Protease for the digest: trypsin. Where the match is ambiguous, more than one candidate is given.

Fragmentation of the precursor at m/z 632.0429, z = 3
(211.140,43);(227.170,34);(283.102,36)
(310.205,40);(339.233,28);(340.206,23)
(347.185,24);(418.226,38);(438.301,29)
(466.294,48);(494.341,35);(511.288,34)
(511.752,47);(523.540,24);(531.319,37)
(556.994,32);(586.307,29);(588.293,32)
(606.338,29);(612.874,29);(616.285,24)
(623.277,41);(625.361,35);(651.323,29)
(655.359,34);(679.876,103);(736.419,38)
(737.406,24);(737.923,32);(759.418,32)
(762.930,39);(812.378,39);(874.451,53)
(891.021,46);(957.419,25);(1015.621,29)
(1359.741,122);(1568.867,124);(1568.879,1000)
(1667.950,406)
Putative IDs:
1) IIVPIVGVTKDDIIAEAK, probability 99%
PTMs: none
Calculated mass: 1893.1187 Da
Error: -6.2 ppm
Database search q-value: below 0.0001
Precursor neutral mass: 1893.107 Da
What each peak is: y4 at 418.226; y7 at 759.418; y8 at 874.451; y13++ at 679.876; y14++ at 736.419; y15 at 1568.879; y16 at 1667.950; y17++ at 891.021